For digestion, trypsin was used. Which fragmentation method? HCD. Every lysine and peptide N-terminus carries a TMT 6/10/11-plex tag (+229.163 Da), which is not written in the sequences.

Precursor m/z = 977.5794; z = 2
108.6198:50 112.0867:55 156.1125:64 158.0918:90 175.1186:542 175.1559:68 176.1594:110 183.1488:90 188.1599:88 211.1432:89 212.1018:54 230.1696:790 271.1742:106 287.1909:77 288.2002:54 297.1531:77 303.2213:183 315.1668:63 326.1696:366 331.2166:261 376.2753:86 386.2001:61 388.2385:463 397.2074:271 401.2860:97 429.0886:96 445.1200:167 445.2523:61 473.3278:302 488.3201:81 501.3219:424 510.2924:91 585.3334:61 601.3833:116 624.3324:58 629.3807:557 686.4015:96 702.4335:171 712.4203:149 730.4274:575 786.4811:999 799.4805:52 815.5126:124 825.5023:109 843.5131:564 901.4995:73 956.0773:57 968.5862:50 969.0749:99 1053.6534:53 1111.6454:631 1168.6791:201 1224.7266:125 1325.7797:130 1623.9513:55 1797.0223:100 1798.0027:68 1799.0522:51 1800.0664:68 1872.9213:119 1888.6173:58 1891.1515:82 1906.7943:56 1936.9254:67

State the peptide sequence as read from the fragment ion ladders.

The precursor ion (m/z 977.5794, charge 2+) has a neutral mass of 1953.144 Da.

y series, C-terminal end first, starting from the mass of water plus a proton (19.018):
y1 175.1186: +156.1008 = R
y2 288.2002: +113.0816 = L/I
y3 401.2860: +113.0858 = L/I
y4 488.3201: +87.0341 = S
y(n) 786.4811: +298.1610 = an unread stretch
y(n) 901.4995: +115.0184 = D
y(n) 1111.6454: +210.1459 = possibly L/I + P (order not shown)
y(n) 1224.7266: +113.0812 = L/I
y(n) 1325.7797: +101.0531 = T
y(n) 1623.9513: +298.1716 = an unread stretch
MH+ minus the last y ion: 330.20 = T with the terminal +229.16

b series, read from the N-terminus, beginning at a proton (1.007):
b1 331.2166: +330.2093 = T with the terminal +229.16
b2 388.2385: +57.0219 = G
b3 501.3219: +113.0834 = L/I
b4 629.3807: +128.0588 = Q
b5 730.4274: +101.0467 = T
b6 843.5131: +113.0857 = L/I
b8 1053.6534: +210.1403 = possibly L/I + P (order not shown)
b9 1168.6791: +115.0257 = D

Putting the steps together: TGLQTL<gap 210.1403>D<gap 298.1610>SLLR. This is not a full sequence. L = Leu or Ile.

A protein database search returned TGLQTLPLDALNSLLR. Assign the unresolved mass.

210.1403: PL, 210.137 by calculation
298.1610: ALN, 298.164 by calculation
The peptide's calculated mass is 1953.146 Da.

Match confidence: probable
Interpreted peaks: 175.1186 is y1, 288.2002 is y2, 401.2860 is y3, 488.3201 is y4, 786.4811 is y7, 901.4995 is y8, 1111.6454 is y10, 1224.7266 is y11, 1325.7797 is y12, 1623.9513 is y15, 331.2166 is b1, 388.2385 is b2, 501.3219 is b3, 629.3807 is b4, 730.4274 is b5, 843.5131 is b6, 1053.6534 is b8, 1168.6791 is b9, 158.0918 is y1-NH3, 271.1742 is y2-NH3, 585.3334 is y5-NH3, 712.4203 is b5-H2O, 825.5023 is b6-H2O, 303.2213 is a1, 473.3278 is a3, 601.3833 is a4, 702.4335 is a5, 815.5126 is a6, 969.0749 is precursor-NH3 2+, 183.1488 is internal LP-CO, 211.1432 is internal LP, 297.1531 is internal LNS-H2O, 315.1668 is internal LNS, 326.1696 is internal PLD, 386.2001 is internal ALNS, 397.2074 is internal PLDA, 510.2924 is internal PLDAL, 624.3324 is internal PLDALN, 112.0867 is imm R-NH3, 230.1696 is intact tag